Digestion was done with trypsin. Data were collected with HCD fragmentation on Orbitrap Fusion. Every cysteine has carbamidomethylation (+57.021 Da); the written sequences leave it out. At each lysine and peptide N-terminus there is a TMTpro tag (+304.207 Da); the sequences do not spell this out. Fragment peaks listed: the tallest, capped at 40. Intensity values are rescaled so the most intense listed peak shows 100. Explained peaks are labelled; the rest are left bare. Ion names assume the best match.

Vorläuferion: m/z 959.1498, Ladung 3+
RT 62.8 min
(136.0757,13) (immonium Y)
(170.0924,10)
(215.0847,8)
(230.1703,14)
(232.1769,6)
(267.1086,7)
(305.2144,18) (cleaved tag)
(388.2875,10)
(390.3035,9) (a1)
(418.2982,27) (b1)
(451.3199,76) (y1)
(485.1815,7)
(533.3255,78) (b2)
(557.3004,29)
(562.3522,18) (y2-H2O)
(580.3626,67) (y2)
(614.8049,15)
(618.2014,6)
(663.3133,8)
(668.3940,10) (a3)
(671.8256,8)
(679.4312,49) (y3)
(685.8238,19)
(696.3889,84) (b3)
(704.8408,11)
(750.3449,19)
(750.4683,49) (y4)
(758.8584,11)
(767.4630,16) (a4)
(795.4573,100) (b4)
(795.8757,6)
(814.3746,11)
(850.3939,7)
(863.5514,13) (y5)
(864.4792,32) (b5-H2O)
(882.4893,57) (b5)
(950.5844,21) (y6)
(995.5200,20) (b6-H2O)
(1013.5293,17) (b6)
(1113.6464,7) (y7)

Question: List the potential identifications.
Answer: LDYVSMM[Oxidation]CNEQAYSLAVEK [0.90]

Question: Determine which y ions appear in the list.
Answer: y1, y2, y3, y4, y5, y6 and y7.

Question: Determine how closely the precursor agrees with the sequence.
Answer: The mass error is +6.1 ppm, as the calculated m/z is 959.1439.

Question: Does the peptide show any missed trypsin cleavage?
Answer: No.

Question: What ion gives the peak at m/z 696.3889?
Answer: Ion b3 is the peak at m/z 696.3889: the first 3 residues (LDY), charge 1+.